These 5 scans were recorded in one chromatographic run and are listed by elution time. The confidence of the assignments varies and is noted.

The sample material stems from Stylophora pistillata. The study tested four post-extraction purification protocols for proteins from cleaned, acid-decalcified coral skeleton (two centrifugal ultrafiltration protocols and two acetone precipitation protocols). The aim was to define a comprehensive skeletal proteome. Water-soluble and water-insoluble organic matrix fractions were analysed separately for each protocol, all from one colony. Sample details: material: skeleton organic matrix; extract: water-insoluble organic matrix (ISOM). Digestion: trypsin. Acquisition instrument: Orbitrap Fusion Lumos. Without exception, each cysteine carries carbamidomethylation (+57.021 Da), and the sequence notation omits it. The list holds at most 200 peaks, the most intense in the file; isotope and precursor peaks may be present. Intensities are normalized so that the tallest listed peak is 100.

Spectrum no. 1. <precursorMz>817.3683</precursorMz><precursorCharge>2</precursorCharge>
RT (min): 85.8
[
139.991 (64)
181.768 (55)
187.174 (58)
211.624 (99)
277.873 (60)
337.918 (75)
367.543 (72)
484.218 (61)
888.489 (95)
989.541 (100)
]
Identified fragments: no ion series assigned
Sequence: unassigned

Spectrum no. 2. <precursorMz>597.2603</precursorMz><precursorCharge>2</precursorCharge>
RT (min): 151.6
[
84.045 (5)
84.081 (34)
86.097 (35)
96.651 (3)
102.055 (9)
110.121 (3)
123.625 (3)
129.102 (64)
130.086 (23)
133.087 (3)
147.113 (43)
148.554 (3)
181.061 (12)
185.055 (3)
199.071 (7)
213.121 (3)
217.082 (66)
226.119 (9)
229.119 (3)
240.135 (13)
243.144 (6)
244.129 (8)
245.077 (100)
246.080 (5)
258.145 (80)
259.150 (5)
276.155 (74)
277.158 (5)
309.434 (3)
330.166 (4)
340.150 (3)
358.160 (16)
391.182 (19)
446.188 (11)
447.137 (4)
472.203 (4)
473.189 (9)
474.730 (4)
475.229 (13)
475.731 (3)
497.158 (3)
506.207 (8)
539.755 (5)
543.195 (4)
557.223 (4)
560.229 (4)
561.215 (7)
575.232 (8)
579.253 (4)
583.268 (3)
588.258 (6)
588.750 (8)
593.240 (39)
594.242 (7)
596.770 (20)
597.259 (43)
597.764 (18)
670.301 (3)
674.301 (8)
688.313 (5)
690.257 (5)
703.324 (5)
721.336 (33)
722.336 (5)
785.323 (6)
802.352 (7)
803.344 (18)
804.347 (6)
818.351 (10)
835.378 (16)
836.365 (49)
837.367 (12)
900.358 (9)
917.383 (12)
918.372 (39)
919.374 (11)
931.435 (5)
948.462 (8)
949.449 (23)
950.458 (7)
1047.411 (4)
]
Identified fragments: y1 +K = 147.113 | y2 +E = 276.155 | y3 +D = 391.182 | y4 +D = 506.207 | b3 +VSG = 244.129 | b7 = 688.313 | b8 +D = 803.344 | b9 +D = 918.372 | b10 +E = 1047.411 | y1-H2O = 129.102 | y1-NH3 = 130.086 | y2-H2O = 258.145 | b3-H2O = 226.119 | b7-H2O = 670.301 | b8-H2O = 785.323 | b9-H2O = 900.358 | precursor-H2O++ = 588.258 | precursor-NH3++ = 588.750 | precursor++ = 597.259 | Imm-E-H2O = 84.045 | Imm-K-NH3 = 84.081 | Imm-L/I = 86.097 | Imm-E = 102.055 | y2-H2O M+1 = 259.150 | y2 M+1 = 277.158 | precursor++ M+1 = 597.764 | b8 M+1 = 804.347 | b9 M+1 = 919.374
Sequence: VSGCLNGDDEK - 0.90
Calculated mass: 1192.5030 Da
Mass error: +2.5 ppm
Matched intensity: 49%
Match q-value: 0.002
From protein: NACHT domain-containing protein (AWC38_SpisGene24128, A0A2B4R4A7)
Order not fixed by the main ion series: V1-G3, C4-G7

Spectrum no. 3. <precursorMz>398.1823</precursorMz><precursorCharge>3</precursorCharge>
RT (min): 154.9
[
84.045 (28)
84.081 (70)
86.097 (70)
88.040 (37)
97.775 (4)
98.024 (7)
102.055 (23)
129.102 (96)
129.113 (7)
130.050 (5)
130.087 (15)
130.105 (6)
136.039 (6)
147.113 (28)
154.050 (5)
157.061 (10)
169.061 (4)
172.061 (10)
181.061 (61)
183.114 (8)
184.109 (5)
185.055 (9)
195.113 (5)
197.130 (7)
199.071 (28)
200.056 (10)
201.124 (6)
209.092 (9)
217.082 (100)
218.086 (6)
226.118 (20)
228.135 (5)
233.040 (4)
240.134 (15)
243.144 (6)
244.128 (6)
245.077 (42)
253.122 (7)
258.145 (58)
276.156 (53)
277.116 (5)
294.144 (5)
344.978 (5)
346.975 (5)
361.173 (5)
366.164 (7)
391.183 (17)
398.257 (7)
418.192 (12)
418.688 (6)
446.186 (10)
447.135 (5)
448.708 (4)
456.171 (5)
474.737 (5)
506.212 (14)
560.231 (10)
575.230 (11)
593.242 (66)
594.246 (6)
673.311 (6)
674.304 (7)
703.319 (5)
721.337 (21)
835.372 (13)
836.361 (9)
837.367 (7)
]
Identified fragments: y1 +K = 147.113 | y2 +E = 276.156 | y3 +D = 391.183 | y4 +D = 506.212 | y5 +S = 593.242 | y6 +K = 721.337 | y6++ = 361.173 | y7 +N = 835.372 | y7++ = 418.192 | y8++ +L = 474.737 | b2 +DE = 245.077 | y1-H2O = 129.102 | y1-NH3 = 130.087 | y2-H2O = 258.145 | y5-H2O = 575.230 | y6-H2O = 703.319 | a1 = 88.040 | a2 = 217.082 | internal LN = 228.135 | internal NK = 243.144 | internal KSDD = 446.186 | internal SDDE = 447.135 | Imm-E-H2O = 84.045 | Imm-K-NH3 = 84.081 | Imm-L/I = 86.097 | Imm-E = 102.055 | a2 M+1 = 218.086 | y5 M+1 = 594.246
Sequence: DELNKSDDEK - 0.99
Calculated mass: 1191.5255 Da
Mass error: -0.4 ppm
Matched intensity: 70%
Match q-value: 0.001
From protein: Uncharacterized protein (AWC38_SpisGene4534, A0A2B4SQ90)
Order not fixed by the main ion series: D1-E2

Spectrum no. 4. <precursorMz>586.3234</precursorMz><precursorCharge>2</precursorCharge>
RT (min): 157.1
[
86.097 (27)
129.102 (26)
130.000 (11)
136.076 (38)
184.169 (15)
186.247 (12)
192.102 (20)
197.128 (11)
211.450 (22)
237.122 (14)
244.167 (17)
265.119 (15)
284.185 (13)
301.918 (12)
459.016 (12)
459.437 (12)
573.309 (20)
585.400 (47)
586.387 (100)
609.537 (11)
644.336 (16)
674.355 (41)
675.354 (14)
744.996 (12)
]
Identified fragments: y2 +PK = 244.167 | y1-H2O = 129.102 | Imm-L/I = 86.097
Sequence: KLSSPNGQNPK with an M+2 precursor - 0.50

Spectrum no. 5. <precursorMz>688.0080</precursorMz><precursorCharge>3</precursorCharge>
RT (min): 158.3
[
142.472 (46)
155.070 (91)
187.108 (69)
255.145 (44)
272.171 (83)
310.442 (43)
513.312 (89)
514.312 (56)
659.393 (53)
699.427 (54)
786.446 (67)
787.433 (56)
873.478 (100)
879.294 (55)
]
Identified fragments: y2 +PR = 272.171 | y4 +QL = 513.312 | y6 +SV = 699.427 | y7 +S = 786.446 | y8 +S = 873.478 | y2-NH3 = 255.145 | internal SV = 187.108 | y4 M+1 = 514.312
Sequence: EIGPLEDGSYGASSSVQLPR - 0.90
Calculated mass: 2061.0015 Da
Mass error: +0.3 ppm
Matched intensity: 62%
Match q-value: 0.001
From protein: Hemicentin-1 (HMCN1, A0A2B4SKM3)
Order not fixed by the main ion series: E1-A12, S15-V16, Q17-L18, P19-R20